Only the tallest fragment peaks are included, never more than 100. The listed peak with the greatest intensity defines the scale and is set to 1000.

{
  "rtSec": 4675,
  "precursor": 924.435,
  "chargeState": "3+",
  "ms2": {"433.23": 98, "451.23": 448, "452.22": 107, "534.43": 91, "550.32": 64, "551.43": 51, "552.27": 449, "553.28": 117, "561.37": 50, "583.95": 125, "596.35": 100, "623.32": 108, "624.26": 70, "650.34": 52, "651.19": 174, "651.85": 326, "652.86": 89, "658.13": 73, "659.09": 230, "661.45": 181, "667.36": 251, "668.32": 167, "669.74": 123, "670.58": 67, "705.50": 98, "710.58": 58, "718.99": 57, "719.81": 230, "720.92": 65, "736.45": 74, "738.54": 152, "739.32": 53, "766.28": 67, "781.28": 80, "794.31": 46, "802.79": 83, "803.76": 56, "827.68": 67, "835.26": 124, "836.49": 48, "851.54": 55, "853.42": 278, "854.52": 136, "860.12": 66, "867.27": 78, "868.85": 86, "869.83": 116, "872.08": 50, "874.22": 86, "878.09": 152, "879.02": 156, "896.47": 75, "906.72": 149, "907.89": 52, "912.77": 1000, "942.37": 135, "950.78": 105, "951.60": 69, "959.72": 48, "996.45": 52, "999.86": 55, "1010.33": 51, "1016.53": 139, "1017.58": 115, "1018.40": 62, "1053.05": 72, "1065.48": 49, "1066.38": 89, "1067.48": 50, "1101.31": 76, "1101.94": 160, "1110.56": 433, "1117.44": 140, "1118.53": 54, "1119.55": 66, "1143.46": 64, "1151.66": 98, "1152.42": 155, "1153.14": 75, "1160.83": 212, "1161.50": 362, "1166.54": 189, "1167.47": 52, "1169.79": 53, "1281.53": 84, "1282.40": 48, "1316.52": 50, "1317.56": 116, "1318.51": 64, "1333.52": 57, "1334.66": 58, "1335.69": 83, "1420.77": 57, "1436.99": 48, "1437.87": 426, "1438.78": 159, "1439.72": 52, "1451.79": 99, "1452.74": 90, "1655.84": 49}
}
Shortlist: unassigned

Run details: The sample was prepared from Mus musculus. Experimental condition: strain: E14 embryonic stem cells, DPY30-mAID; material: cells; extract: immunoprecipitate; mixed conditions: vehicle (DMSO) 0 h and auxin 8 h; anti-RNA polymerase II and IgG control pull-downs. Protease used: trypsin. Spectra were recorded on Orbitrap Fusion Lumos using CID fragmentation. Fragment m/z values are accurate only to about 0.5.